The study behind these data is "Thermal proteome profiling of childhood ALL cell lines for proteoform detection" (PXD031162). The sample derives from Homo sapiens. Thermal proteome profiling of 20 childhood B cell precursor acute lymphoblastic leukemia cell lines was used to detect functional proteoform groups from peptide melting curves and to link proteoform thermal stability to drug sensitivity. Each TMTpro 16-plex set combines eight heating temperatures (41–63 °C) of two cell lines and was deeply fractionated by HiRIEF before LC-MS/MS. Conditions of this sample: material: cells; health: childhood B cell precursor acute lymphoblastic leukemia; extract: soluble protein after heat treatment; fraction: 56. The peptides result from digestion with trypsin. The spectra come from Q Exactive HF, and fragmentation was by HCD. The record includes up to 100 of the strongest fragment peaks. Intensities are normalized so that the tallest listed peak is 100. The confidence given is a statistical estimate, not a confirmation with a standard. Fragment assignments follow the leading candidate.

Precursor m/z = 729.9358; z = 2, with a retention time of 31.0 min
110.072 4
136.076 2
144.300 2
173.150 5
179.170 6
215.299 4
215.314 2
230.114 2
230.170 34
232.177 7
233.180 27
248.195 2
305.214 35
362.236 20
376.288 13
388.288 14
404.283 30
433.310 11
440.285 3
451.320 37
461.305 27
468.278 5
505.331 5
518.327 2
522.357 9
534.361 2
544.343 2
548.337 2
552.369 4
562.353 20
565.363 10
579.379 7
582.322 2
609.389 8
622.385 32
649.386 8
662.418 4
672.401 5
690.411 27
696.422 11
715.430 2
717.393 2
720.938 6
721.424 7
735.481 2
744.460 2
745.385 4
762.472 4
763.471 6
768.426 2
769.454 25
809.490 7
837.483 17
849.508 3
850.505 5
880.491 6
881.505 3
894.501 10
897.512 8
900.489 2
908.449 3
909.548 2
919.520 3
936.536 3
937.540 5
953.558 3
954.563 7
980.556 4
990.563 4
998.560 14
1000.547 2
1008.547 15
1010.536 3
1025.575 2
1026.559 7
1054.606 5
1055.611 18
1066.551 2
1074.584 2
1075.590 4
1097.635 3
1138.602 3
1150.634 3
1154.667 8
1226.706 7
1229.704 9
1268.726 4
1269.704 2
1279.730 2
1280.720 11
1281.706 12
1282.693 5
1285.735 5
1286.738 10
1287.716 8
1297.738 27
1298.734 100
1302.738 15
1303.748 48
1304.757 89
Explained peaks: 305.214 (whole tag) | 362.236 (b1) | 433.310 (a2) | 451.320 (y1) | 461.305 (b2) | 534.361 (a3) | 544.343 (b3-H2O) | 548.337 (y2-NH3) | 562.353 (b3) | 565.363 (y2) | 622.385 (y3) | 662.418 (a4) | 672.401 (b4-H2O) | 690.411 (b4) | 721.424 (precursor-NH3++) | 769.454 (y4) | 809.490 (a5) | 837.483 (b5) | 880.491 (y5-NH3) | 894.501 (b6) | 897.512 (y5) | 980.556 (y6-H2O) | 998.560 (y6) | 1008.547 (b7) | 1097.635 (y7)
Rank 1: [+304.2071]-GVTQFGNK[+304.2071]
Match confidence: 99%
Competing matches: none found
Elemental formula: C53[13C]14H109N13[15N]4O18
Backbone bonds with an ion: 7 of 7
Protein match: Cleavage and polyadenylation specificity factor subunit 5 (NUDT21, O43809)
Protein positions: 16-23
Protein's organism: Homo sapiens
Residues whose order the peaks leave open: none